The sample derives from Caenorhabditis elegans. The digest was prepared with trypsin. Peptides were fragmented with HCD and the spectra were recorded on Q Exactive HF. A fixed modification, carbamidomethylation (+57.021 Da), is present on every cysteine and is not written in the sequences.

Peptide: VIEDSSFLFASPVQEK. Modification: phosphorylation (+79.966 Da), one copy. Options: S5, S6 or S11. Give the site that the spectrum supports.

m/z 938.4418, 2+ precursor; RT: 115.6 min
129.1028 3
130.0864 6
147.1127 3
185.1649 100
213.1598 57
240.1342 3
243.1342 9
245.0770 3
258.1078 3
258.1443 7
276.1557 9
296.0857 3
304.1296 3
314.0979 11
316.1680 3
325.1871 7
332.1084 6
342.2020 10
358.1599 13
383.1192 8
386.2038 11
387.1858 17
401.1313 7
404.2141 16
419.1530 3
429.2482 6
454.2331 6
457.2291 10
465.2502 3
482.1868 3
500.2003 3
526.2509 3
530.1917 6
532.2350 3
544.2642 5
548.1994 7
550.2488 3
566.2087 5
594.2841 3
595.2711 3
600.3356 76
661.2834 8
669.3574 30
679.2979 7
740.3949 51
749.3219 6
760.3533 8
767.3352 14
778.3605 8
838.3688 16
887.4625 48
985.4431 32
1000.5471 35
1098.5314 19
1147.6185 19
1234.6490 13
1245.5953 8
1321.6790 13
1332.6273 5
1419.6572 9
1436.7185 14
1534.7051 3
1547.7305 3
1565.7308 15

The site turns out to be S11: VIEDSSFLFAS[+79.9663]PVQEK. It is S11, and not S6, that fits y7 at 838.3688, y8 at 985.4431 and y9 at 1098.5314. y7 at 838.3688, y8 at 985.4431 and y9 at 1098.5314 will fit S11 but will not fit S5.

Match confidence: 99%
Assigned peaks: 129.1028 [y1-H2O]; 130.0864 [y1-NH3]; 147.1127 [y1]; 185.1649 [a2]; 213.1598 [b2]; 243.1342 [int(IE)]; 245.0770 [int(ED)]; 258.1078 [int(QE)]; 258.1443 [y2-H2O]; 276.1557 [y2]; 314.0979 [int(EDS-H2O)]; 325.1871 [int(PVQ)]; 332.1084 [int(EDS)]; 342.2020 [b3]; 358.1599 [int(IED)]; 386.2038 [y3-H2O]; 387.1858 [y3-NH3]; 404.2141 [y3]; 454.2331 [int(PVQE)]; 457.2291 [b4]; 526.2509 [b5-H2O]; 544.2642 [b5]; 600.3356 [y5]; 669.3574 [y6-H3PO4]; 740.3949 [y7-H3PO4]; 749.3219 [y6-H2O]; 760.3533 [b7-H2O]; 767.3352 [y6]; 778.3605 [b7]; 838.3688 [y7]; 887.4625 [y8-H3PO4]; 985.4431 [y8]; 1000.5471 [y9-H3PO4]; 1098.5314 [y9]; 1147.6185 [y10-H3PO4]; 1234.6490 [y11-H3PO4]; 1245.5953 [y10]; 1321.6790 [y12-H3PO4]; 1332.6273 [y11]; 1419.6572 [y12]; 1436.7185 [y13-H3PO4]; 1565.7308 [y14-H3PO4]